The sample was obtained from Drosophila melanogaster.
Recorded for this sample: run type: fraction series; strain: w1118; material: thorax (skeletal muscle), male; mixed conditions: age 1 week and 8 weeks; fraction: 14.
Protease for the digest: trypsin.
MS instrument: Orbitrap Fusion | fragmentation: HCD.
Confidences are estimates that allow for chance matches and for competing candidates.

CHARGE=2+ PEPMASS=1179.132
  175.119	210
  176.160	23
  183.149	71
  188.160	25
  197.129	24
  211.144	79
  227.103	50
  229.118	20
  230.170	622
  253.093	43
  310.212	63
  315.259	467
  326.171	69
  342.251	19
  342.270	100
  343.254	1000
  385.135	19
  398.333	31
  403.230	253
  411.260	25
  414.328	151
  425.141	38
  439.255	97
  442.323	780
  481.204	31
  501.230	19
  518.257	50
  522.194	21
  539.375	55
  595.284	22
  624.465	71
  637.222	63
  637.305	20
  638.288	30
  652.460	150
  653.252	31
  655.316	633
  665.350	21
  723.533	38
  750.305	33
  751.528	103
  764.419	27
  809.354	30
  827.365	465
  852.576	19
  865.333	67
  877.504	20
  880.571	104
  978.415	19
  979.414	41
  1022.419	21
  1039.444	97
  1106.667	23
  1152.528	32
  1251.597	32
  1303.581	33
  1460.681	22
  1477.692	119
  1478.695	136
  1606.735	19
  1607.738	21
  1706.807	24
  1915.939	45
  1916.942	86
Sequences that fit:
* [+229.1629]-IVPIVEPEVLPDGDHDLDR | very strong, 99%
Mods: a TMT 6/10/11-plex tag on the N-terminus; Intensity explained: 92%; Cleavages seen: 14 of 18; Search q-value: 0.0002
Peak labels: 343.254 is b1 | 442.323 is b2 | 655.316 is y5 | 230.170 is whole tag | 315.259 is a1 | 827.365 is y7 | 403.230 is y3 | 175.119 is y1 | 414.328 is a2 | 652.460 is b4 | 1478.695 is y13+i | 1477.692 is y13 | 880.571 is b6 | 751.528 is b5 | 439.255 is int PIVE | 1039.444 is y9 | 1916.942 is y17+i | 211.144 is int PI | 624.465 is a4 | 183.149 is int PI-CO | 326.171 is int VEP | 310.212 is int VPI | 637.222 is int PDGDHD | 539.375 is b3 | 227.103 is int EP | 518.257 is y4 | 1915.939 is y17 | 253.093 is int DH | 425.141 is int DGDH | 723.533 is a5 | 1152.528 is y10 | 1251.597 is y11 | 481.204 is int DHDL | 809.354 is y7-H2O | 638.288 is y5-NH3 | 197.129 is int VP | 1106.667 is b8 | 522.194 is int PDGDH | 1607.738 is y14+i | 1022.419 is y9-NH3 | 665.350 is int PIVEPE | 229.118 is int VE | 637.305 is y5-H2O | 852.576 is a6 | 385.135 is int PDGD | 501.230 is y4-NH3 | 1606.735 is y14